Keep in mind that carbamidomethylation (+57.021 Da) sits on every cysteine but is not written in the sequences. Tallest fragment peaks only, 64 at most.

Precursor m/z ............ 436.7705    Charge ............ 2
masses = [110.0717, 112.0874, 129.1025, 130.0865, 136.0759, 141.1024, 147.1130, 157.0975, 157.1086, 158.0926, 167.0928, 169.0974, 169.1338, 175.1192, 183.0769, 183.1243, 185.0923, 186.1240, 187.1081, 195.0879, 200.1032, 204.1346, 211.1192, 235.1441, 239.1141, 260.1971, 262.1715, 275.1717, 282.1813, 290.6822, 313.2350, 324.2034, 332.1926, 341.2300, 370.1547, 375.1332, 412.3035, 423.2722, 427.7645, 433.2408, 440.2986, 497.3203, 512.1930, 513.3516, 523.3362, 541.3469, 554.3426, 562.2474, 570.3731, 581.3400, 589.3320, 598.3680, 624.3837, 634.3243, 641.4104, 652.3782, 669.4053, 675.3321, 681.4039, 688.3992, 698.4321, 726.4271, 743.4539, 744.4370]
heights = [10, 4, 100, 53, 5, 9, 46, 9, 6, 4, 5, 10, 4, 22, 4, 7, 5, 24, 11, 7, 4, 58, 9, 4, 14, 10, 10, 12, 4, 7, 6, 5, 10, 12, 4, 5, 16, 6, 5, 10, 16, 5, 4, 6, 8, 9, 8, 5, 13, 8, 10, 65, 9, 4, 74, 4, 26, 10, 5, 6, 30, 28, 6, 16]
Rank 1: RALVTGAGK
Confidence: high
Modified residues: none | Molecular formula: C37H69N13O11 | Matched intensity: 74% | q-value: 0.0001 | Stretches of unproven order: R1-L3
Peak identities: {"y1": 147.1130, "y2": 204.1346, "y3": 275.1717, "y4": 332.1926, "y5": 433.2408, "b3": 341.2300, "b4": 440.2986, "b5": 541.3469, "b6": 598.3680, "b7": 669.4053, "b8": 726.4271, "y1-H2O": 129.1025, "y1-NH3": 130.0865, "y2-H2O": 186.1240, "y2-NH3": 187.1081, "b2-NH3": 211.1192, "b3-NH3": 324.2034, "b4-NH3": 423.2722, "b5-H2O": 523.3362, "b5-H2O++": 262.1715, "b6-NH3": 581.3400, "b6-H2O++": 290.6822, "b7-NH3": 652.3782, "a3": 313.2350, "a4": 412.3035, "a5": 513.3516, "a6": 570.3731, "a7": 641.4104, "a8": 698.4321, "precursor-H2O++": 427.7645, "imm. R-NH3": 112.0874}

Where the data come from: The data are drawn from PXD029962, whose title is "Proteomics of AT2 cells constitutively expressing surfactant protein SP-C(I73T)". Sampled organism(s): Mus musculus. The sample: strain: C57BL/6J; material: isolated lung alveolar type 2 cells; genotype: Sftpc I73T knock-in (I73T/CreERT). Enzyme used for proteolysis: trypsin. Mass spectrometer Q Exactive HF, fragmentation HCD.